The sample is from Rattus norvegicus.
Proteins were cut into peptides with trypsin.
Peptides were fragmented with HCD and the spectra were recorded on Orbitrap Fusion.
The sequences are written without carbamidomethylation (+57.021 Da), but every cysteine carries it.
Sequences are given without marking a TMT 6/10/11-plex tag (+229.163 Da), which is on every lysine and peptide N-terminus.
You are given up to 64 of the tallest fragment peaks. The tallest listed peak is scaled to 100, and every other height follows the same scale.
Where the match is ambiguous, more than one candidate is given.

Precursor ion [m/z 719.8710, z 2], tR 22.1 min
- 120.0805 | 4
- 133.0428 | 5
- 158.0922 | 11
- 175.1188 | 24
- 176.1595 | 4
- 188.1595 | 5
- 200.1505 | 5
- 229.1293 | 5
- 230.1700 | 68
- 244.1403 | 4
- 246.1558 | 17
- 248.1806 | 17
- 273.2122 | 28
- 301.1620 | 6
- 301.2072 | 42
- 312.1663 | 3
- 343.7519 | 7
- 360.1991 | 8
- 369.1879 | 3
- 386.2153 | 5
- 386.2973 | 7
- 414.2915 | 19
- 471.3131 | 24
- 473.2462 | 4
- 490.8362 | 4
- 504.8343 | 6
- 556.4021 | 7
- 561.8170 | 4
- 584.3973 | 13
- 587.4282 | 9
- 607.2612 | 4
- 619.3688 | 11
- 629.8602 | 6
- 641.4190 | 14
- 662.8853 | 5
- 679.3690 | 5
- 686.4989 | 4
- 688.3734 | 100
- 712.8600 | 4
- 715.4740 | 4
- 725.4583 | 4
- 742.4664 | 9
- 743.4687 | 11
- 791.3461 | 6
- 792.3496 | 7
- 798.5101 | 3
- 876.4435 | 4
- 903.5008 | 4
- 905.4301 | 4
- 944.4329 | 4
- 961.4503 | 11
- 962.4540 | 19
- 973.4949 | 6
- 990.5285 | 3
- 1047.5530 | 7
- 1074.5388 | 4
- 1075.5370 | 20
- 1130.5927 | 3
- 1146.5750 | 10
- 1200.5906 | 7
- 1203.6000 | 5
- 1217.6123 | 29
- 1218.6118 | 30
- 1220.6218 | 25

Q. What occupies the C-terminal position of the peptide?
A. Arginine, R.

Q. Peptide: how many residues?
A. Length: 12 residues.

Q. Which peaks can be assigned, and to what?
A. 175.1188: y1; 246.1558: y2; 301.2072: b1; 414.2915: b2; 471.3131: b3; 584.3973: b4; 641.4190: b5; 742.4664: b6; 158.0922: y1-NH3; 229.1293: y2-NH3; 386.2153: y4-CH4SO; 473.2462: y5-CH4SO; 791.3461: y8-CH4SO; 961.4503: y10-CH4SO; 1074.5388: y11-CH4SO; 273.2122: a1; 386.2973: a2; 556.4021: a4; 133.0428: C(cam) immonium; 230.1700: tag ion

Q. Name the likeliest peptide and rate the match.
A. ALGLGTCSGM(+15.99)AR
Posterior probability: 0.99

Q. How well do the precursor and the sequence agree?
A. A theoretical m/z of 719.8708 puts the error at +0.2 ppm.

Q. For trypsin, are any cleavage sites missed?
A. Count: 0.

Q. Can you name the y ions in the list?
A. y1 and y2.